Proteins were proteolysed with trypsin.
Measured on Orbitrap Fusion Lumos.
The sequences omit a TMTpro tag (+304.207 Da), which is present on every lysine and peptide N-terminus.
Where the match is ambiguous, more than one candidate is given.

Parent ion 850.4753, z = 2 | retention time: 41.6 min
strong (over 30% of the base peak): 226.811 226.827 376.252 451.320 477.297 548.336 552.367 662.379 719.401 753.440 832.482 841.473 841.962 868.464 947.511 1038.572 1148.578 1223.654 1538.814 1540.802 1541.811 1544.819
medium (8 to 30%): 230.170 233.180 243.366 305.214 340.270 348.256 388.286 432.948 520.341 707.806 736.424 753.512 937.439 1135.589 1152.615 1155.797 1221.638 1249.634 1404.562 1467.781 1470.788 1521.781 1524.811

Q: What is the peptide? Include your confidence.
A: ATANGIDSNTK [0.99]

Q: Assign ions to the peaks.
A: 841.96 (parent-NH3^2+) | 753.44 (y_4) | 376.25 (b_1) | 947.51 (b_7) | 477.30 (b_2) | 868.46 (y_5) | 719.40 (b_5) | 841.47 (parent-H2O^2+) | 451.32 (y_1) | 548.34 (b_3) | 1038.57 (y_7) | 662.38 (b_4) | 832.48 (b_6) | 552.37 (y_2) | 1223.65 (y_9) | 1148.58 (b_9) | 1152.62 (y_8) | 348.26 (a_1) | 1249.63 (b_10) | 1135.59 (y_8-NH3) | 1221.64 (a_10) | 305.21 (intact tag) | 520.34 (a_3)

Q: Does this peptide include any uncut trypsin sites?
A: None present.

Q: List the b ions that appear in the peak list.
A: b1, b2, b3, b4, b5, b6, b7, b9 and b10.

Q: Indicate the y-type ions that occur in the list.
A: y1, y2, y4, y5, y7, y8 and y9.